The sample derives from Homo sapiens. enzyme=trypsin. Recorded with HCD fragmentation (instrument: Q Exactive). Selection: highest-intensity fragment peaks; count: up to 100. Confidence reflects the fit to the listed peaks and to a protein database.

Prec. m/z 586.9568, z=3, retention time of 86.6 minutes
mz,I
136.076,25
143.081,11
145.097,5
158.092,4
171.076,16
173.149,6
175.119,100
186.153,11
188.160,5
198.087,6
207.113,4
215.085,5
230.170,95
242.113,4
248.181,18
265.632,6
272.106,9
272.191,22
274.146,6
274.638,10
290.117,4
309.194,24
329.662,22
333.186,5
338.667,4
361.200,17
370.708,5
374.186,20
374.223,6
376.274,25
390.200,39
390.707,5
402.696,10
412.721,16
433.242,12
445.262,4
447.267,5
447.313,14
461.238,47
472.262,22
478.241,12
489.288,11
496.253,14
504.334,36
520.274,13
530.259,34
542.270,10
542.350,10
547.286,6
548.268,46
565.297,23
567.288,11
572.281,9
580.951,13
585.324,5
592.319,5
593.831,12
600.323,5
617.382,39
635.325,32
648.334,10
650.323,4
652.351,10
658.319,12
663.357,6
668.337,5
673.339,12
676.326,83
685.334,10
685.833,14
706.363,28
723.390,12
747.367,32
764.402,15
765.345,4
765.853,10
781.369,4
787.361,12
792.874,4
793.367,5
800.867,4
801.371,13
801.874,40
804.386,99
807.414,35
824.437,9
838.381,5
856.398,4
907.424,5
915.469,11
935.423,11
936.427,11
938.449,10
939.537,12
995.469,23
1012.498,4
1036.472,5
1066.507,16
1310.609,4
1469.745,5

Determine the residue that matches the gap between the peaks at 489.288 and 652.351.
Between the peaks lies a gap of 163.063, matching tyrosine (Y), for which the residue mass is 163.063.

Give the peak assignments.
136.08: imm Y, 158.09: y1-NH3+, 175.12: y1+, 230.17: cleaved tag, 272.11: internal-GMT-H2O, 290.12: internal-GMT, 390.20: b1+, 412.72: y7++, 433.24: a2+, 461.24: b2+, 472.26: y4-NH3+, 478.24: y8++, 489.29: y4+, 520.27: a3+, 530.26: b3-H2O+, 542.27: y10++, 548.27: b3+, 580.95: parent-H2O+++, 635.33: y5-NH3+, 648.33: a4+, 652.35: y5+, 658.32: b4-H2O+, 676.33: b4+, 685.33: y13++, 685.83: y13++ M+1, 706.36: y6-NH3+, 723.39: y6+, 747.37: b5+, 787.36: b6-NH3+, 792.87: b13++, 804.39: b6+, 807.41: y7-NH3+, 824.44: y7+, 907.42: a7+, 935.42: b7+, 936.43: b7+ M+1, 938.45: y8-NH3+, 995.47: y9-NH3+, 1012.50: y9+, 1036.47: b8+, 1066.51: y10-NH3+

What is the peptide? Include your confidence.
1) [TMT6plex]-C[Carbamidomethyl]ASQAGMTAYGTRR: very strong, 99%

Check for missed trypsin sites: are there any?
1 altogether: after R13.